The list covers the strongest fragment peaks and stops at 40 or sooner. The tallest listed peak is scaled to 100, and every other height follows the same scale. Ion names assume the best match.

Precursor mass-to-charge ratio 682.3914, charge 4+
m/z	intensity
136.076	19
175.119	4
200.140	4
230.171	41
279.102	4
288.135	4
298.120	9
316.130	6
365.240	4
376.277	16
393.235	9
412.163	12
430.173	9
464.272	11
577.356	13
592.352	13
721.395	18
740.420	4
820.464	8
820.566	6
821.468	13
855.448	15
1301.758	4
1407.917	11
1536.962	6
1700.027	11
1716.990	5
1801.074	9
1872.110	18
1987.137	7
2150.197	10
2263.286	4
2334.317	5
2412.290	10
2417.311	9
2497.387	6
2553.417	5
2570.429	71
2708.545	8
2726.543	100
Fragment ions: 376.277 (y1+); 820.566 (y3+); 1407.917 (y6+); 1536.962 (y7+); 1700.027 (y8+); 1801.074 (y9+); 1872.110 (y10+); 1987.137 (y11+); 2150.197 (y12+); 2263.286 (y13+); 2334.317 (y14+); 393.235 (b1+); 464.272 (b2+); 577.356 (b3+); 740.420 (b4+); 855.448 (b5+); 365.240 (a1+); 2726.543 (precursor+); 136.076 (Imm-Y); 230.171 (whole tag)
Shortlist:
1. (tmt)-YALYDATYETK(tmt)ESK(tmt)K(tmt) (high)
Matched intensity: 59% | Backbone bonds with an ion: 11 of 14 | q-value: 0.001 | Precursor neutral mass: 2725.536 Da | Residues whose order the peaks leave open: T10-E12, S13-K14

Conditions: Organism: Homo sapiens. Conditions of this sample: strain: iPSC line with NKX2-1 GFP and SFTPC tdTomato reporters; material: iPSC-derived alveolar epithelial type 2 cells; genotype: doxycycline-inducible KRAS G12D in AAVS1; extract: whole proteome; tmt mix: doxycycline vs vehicle. Proteolysis was carried out with trypsin. The peptides were measured on Q Exactive HF-X. Peaks come from MaxQuant's processed lists, in which most multiply charged fragments are given as 1+.